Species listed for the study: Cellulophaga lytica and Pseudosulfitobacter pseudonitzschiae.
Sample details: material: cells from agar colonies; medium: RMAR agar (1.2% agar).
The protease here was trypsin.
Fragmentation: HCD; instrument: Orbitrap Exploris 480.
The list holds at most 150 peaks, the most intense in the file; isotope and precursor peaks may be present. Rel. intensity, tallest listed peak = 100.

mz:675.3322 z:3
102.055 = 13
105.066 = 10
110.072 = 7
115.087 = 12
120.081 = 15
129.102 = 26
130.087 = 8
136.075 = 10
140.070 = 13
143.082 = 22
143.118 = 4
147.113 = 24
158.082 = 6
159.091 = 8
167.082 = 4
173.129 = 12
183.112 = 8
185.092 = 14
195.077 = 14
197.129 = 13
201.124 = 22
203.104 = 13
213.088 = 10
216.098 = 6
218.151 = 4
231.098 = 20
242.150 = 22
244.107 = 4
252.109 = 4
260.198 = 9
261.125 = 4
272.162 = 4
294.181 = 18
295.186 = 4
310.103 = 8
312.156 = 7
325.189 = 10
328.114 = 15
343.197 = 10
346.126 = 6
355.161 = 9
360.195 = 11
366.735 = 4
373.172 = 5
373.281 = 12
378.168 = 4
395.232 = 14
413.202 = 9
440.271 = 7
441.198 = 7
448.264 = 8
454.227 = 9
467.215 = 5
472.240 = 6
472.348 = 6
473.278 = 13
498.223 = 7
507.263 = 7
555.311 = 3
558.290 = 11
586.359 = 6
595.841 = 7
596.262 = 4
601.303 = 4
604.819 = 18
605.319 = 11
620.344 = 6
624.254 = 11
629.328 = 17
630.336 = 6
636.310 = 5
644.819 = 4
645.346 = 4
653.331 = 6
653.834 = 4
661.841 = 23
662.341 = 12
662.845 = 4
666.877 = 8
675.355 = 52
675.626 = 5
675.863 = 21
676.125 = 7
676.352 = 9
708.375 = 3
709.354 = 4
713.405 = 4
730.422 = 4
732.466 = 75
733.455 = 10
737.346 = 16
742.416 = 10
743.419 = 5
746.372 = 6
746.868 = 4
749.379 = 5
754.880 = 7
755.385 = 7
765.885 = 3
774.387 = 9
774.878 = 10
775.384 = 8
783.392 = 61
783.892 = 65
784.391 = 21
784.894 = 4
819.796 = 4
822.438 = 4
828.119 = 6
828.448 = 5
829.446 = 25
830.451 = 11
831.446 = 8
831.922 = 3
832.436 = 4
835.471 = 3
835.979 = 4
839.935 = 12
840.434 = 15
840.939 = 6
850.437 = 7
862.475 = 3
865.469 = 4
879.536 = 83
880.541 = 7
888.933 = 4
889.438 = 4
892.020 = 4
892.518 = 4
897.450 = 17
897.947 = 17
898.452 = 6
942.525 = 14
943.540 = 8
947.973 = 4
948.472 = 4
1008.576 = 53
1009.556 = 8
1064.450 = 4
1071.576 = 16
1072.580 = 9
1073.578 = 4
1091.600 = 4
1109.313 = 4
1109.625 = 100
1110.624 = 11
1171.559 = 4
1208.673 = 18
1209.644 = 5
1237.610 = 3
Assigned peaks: y1 147.113, y2 294.181, y3 395.232, y4 558.290, y5 629.328, y6 742.416, y7 829.446, y8 942.525, y9 1071.576, y10^2 604.819, y11^2 661.841, y12^2 754.880, y13^2 783.392, y14^2 839.935, y15^2 897.450, y16^2 947.973, b2 231.098, b3 346.126, y1-H2O 129.102, y1-NH3 130.087, y11-NH3^2 653.331, y12-NH3^2 746.372, y13-H2O^2 774.387, y13-NH3^2 774.878, y15-NH3^2 888.933, b2-H2O 213.088, b3-H2O 328.114, b4-H2O 441.198, b5-H2O 498.223, b9-H2O 1064.450, a1 102.055, a2 203.104, int(SLA) 272.162, imm. H 110.072, imm. F 120.081, imm. Y 136.075, imm. W 159.091, y2 isotope 295.186, y10^2 isotope 605.319, y5 isotope 630.336, y11-NH3^2 isotope 653.834, y11^2 isotope 662.341, y11^2 2nd isotope 662.845, y6 isotope 743.419, y12-NH3^2 isotope 746.868, y12^2 isotope 755.385, y13-NH3^2 isotope 775.384, y13^2 isotope 783.892, y13^2 2nd isotope 784.391, y13^2 3rd isotope 784.894, y7 isotope 830.451, y14^2 isotope 840.434, y14^2 2nd isotope 840.939, y15-NH3^2 isotope 889.438, y15^2 isotope 897.947, y15^2 2nd isotope 898.452, y16^2 isotope 948.472, y9 isotope 1072.580, y9 2nd isotope 1073.578
Peptide call: ETDLGWNHELSLAYTFK [near certain]
Modifications: none
Formula: C93H134N22O29
Theoretical neutral mass: 2022.9687 Da
Bond coverage: 16 of 16
Protein: Putative membrane protein (Celly_3118, F0RDY0)
Position in protein: 297-313
Protein's organism: Cellulophaga lytica
Measured neutral mass: 2022.975 Da